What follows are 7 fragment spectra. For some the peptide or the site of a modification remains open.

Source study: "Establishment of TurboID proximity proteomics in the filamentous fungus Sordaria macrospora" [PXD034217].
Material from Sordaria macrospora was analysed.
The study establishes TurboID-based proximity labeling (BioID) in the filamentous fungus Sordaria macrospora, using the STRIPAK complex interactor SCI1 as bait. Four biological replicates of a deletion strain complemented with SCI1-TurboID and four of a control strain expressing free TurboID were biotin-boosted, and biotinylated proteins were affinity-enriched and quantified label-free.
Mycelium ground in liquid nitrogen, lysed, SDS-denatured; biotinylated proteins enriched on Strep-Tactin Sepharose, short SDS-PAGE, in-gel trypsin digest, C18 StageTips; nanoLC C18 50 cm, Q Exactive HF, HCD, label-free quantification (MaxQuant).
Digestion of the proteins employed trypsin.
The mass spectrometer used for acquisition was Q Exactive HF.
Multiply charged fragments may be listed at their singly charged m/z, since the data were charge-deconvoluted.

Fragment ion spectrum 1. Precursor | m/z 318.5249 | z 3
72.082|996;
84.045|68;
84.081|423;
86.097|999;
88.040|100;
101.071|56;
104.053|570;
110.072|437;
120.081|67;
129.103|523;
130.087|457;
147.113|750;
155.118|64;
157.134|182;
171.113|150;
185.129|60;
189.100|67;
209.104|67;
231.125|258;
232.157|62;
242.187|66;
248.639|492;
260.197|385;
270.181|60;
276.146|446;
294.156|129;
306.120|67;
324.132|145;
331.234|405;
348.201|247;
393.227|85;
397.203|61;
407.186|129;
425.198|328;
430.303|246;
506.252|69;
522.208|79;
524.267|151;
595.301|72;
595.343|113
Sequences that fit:
1. [Formyl]-KHMVVALK (0.60)
2. K[Formyl]HMVVALK (0.25)
Labelled peaks under the best match:
m/z 72.08: imm(V)
m/z 84.08: imm(K-17)
m/z 86.10: imm(L/I)
m/z 104.05: imm(M)
m/z 110.07: imm(H)
m/z 129.10: a1
m/z 130.09: y1-17
m/z 147.11: y1
m/z 157.13: internal AL-28
m/z 171.11: internal VA
m/z 185.13: internal AL
m/z 242.19: y2-18
m/z 260.20: y2
m/z 270.18: internal VVA
m/z 276.15: b2-18
m/z 294.16: b2
m/z 331.23: y3
m/z 397.20: a3
m/z 407.19: b3-18
m/z 425.20: b3
m/z 430.30: y4
m/z 506.25: b4-18
m/z 524.27: b4

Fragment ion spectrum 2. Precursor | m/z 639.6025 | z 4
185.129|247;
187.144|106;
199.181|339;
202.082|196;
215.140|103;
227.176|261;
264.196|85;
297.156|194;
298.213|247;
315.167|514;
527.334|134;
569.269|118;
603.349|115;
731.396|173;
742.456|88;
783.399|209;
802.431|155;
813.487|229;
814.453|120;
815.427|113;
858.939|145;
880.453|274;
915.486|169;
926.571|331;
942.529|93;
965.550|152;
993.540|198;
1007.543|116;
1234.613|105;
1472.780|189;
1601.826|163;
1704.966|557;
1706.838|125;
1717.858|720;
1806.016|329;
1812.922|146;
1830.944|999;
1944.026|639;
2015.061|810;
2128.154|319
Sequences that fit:
1. NSLILAILDEYRPNKPNVGNVSK with an M+1 precursor (0.70)
Labelled peaks:
m/z 202.08: b2
m/z 297.16: b3-18
m/z 298.21: internal ILA
m/z 315.17: b3
m/z 603.35: y6
m/z 814.45: y8
m/z 858.94: y15(2+)
m/z 915.49: y16(2+)
m/z 942.53: y9
m/z 1007.54: y18(2+)
m/z 1472.78: y13
m/z 1601.83: y14
m/z 1812.92: y16-17

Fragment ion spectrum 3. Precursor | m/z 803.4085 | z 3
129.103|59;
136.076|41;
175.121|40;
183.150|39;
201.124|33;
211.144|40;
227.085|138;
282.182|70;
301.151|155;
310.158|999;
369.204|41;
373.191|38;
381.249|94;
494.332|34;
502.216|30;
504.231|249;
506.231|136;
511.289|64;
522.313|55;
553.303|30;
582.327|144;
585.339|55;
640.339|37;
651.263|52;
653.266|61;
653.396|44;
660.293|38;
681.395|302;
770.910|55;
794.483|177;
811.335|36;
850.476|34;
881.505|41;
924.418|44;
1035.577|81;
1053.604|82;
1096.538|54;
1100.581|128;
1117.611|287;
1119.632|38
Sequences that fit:
1. TVRPDAPIMDLQLTVEETYSK with an M+2 precursor (0.35)
2. TVRPDAPIMDLQ[Deamidated]LTVEETYSK with an M+1 precursor (0.25)
Labelled peaks under the best match:
m/z 129.10: y1-18
m/z 136.08: imm(Y)
m/z 201.12: b2
m/z 369.20: b7(2+)
m/z 640.34: b6
m/z 850.48: b8
m/z 1096.54: b10

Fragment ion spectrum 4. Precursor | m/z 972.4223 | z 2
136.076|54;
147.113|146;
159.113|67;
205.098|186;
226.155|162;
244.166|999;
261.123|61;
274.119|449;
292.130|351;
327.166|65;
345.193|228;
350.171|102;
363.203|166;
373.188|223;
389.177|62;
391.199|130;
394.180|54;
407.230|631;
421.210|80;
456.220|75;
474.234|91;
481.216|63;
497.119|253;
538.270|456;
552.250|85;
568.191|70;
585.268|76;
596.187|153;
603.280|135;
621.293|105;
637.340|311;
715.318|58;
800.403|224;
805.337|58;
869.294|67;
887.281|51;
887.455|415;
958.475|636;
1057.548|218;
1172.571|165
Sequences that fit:
1. FGSVTEC[Trioxidation]DVASYVMYPK (0.90)
Labelled peaks:
m/z 136.08: imm(Y)
m/z 147.11: y1
m/z 205.10: b2
m/z 226.16: y2-18
m/z 244.17: y2
m/z 261.12: internal YP
m/z 274.12: b3-18
m/z 292.13: b3
m/z 350.17: internal SYV
m/z 363.20: a4
m/z 373.19: b4-18
m/z 391.20: b4
m/z 394.18: internal YVM
m/z 407.23: y3
m/z 421.21: internal VASY
m/z 474.23: b5-18
m/z 481.22: internal SYVM
m/z 497.12: internal TEC[Trioxidation]D
m/z 538.27: y4
m/z 603.28: b6-18
m/z 621.29: b6
m/z 637.34: y5
m/z 800.40: y6
m/z 869.29: b8-18
m/z 958.48: y8
m/z 1057.55: y9
m/z 1172.57: y10

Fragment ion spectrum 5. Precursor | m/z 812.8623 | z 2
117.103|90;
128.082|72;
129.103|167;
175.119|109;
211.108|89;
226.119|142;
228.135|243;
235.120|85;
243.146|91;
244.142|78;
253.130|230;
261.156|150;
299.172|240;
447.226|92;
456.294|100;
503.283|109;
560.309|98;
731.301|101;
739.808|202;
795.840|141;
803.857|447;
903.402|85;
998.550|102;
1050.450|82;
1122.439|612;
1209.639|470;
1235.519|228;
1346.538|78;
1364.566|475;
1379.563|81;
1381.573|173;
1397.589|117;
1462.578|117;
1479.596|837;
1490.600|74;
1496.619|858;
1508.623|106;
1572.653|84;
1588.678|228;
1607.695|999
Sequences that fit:
1. VQALEEANNDLENK with a potassium ion in place of a proton (+37.956 Da) (unlocalised) (0.40)
Labelled peaks:
m/z 129.10: y1-18
m/z 211.11: b2-17
m/z 228.14: b2
m/z 243.15: y2-18
m/z 261.16: y2
m/z 299.17: b3
m/z 503.28: y4
m/z 803.86: p-18(2+)
m/z 1122.44: b10
m/z 1235.52: b11
m/z 1346.54: b12-18
m/z 1364.57: b12
m/z 1379.56: y12-18
m/z 1397.59: y12
m/z 1508.62: y13-17

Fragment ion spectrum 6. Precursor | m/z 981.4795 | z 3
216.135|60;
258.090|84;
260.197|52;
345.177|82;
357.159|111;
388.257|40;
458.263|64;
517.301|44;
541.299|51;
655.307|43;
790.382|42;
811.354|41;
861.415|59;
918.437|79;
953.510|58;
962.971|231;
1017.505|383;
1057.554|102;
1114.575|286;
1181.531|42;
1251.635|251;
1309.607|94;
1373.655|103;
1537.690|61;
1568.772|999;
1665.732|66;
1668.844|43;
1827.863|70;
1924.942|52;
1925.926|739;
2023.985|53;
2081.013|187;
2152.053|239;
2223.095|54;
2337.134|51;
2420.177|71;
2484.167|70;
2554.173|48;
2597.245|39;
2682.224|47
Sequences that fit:
1. SKEIM[Oxidation]NAAGVPC[Carbamidomethyl]VPGYHGPEQSVEQLK with an M+1 precursor (0.99)
Labelled peaks:
m/z 216.14: b2
m/z 258.09: internal PC[Carbamidomethyl]
m/z 260.20: y2
m/z 345.18: b3
m/z 357.16: internal VPC[Carbamidomethyl]
m/z 388.26: y3
m/z 458.26: b4
m/z 517.30: y4
m/z 541.30: b5-64
m/z 790.38: b7
m/z 861.42: b8
m/z 918.44: b9
m/z 953.51: b10-64
m/z 962.97: y17(2+)
m/z 1017.51: b10
m/z 1057.55: y9
m/z 1251.64: y11
m/z 1373.66: b13
m/z 1568.77: y14
m/z 1827.86: b17
m/z 1924.94: y17
m/z 2023.99: y18
m/z 2081.01: y19
m/z 2152.05: y20
m/z 2223.10: y21
m/z 2337.13: y22
m/z 2420.18: y23-64
m/z 2484.17: y23
m/z 2554.17: b24
m/z 2597.25: y24
m/z 2682.22: b25

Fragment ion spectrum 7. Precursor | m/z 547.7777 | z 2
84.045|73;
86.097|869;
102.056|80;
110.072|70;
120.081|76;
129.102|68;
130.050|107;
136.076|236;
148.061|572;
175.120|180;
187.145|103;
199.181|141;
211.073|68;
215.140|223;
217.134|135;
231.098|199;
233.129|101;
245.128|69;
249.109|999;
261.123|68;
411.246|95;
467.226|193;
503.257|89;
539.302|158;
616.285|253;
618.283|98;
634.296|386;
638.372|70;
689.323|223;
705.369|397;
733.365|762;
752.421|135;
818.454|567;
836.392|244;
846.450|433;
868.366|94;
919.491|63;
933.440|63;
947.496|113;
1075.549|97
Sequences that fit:
1. RFENSVITE (0.99)
Labelled peaks:
m/z 84.05: imm(E-18)
m/z 86.10: imm(L/I)
m/z 102.06: imm(E)
m/z 120.08: imm(F)
m/z 130.05: y1-18
m/z 148.06: y1
m/z 187.15: internal IT-28
m/z 215.14: internal IT
m/z 231.10: y2-18
m/z 249.11: y2
m/z 616.29: b5-18
m/z 634.30: b5
m/z 705.37: a6
m/z 733.37: b6
m/z 818.45: a7
m/z 846.45: b7
m/z 947.50: b8